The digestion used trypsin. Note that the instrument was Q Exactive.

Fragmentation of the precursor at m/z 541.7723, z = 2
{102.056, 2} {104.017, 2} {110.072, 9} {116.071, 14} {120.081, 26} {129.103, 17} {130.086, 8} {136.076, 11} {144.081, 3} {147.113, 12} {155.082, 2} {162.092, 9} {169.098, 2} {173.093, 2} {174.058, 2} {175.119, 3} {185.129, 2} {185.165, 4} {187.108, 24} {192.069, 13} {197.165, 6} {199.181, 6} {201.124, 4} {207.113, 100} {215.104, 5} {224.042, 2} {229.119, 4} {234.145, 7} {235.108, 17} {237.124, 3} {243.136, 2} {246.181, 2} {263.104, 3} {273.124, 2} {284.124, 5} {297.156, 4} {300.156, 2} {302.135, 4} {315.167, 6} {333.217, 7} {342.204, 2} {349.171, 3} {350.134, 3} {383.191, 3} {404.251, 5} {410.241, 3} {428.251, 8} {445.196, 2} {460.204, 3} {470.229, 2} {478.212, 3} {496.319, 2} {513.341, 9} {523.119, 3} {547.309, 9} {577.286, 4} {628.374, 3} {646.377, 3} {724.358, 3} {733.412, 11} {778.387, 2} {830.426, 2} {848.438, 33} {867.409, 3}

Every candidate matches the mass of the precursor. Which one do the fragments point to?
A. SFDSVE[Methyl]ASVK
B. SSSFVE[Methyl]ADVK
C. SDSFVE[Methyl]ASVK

SFDSVE[Methyl]ASVK, choice A.

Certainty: very likely
Peak labels: 120.081: F immonium | 129.103: y1-H2O+ | 130.086: y1-NH3+ | 147.113: y1+ | 169.098: int SV-H2O | 187.108: int SV | 207.113: a2+ | 215.104: int E[Methyl]A | 235.108: b2+ | 243.136: int VE[Methyl] | 246.181: y2+ | 263.104: int FD | 284.124: int DSV-H2O | 302.135: int DSV | 333.217: y3+ | 350.134: b3+ | 404.251: y4+ | 445.196: int DSVE[Methyl] | 547.309: y5+ | 628.374: y6-H2O+ | 646.377: y6+ | 733.412: y7+ | 830.426: y8-H2O+ | 848.438: y8+